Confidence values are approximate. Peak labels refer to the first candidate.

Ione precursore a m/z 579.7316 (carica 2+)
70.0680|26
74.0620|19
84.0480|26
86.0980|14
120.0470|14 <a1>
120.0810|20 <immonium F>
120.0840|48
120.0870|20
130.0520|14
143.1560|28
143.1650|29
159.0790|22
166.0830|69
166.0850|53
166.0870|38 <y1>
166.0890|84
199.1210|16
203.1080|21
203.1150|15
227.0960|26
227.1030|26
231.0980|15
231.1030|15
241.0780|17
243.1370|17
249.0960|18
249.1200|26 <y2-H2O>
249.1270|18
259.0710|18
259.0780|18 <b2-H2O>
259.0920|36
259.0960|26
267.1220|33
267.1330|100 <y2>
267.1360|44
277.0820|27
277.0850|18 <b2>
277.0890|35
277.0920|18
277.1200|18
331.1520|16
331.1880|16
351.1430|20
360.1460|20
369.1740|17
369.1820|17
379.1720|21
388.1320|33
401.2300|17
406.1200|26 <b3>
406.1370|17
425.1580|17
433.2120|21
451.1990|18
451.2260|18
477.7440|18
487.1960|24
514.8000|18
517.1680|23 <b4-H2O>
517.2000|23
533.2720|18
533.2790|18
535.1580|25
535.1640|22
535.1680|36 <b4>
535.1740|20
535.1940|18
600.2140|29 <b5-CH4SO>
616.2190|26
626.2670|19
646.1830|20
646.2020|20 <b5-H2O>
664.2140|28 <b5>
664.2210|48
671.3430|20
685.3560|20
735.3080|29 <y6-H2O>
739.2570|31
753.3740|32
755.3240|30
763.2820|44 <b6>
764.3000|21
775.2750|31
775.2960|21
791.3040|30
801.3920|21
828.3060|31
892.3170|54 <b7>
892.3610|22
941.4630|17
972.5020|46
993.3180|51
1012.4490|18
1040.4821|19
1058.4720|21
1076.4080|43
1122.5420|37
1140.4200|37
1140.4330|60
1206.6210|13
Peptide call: M(+15.99)EEEEVETF
Confidence: very strong, 99%
Molecular formula: C48H71N9O22S; Precursor mass error: +4.5 ppm; Intensity explained: 19%; Measured neutral mass: 1157.449 Da; Order not shown by the fragments: M1-E2

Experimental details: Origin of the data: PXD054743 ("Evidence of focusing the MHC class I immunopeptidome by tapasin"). The biological source of the sample is Homo sapiens. The study asks whether the peptide-editing chaperone tapasin focuses the MHC class I peptide repertoire toward high-affinity ligands. MHC class I peptides were eluted from 721.220 cells engineered to express tapasin and one of three closely related allomorphs: HLA-B*44:02 (tapasin dependent), HLA-B*44:05 (tapasin independent) or HLA-B*44:05 W147A (tapasin dependent). The peptides of each line were fractionated into pools and analysed by mass spectrometry. Sample conditions: strain: LCL 721.220; material: B-lymphoblast cell line; genotype: HLA-B*44:05 with tapasin; extract: MHC class I immunoaffinity purified peptides, acid eluted; fraction: 4. Undigested sample; no protease applied. The data come from TripleTOF 5600.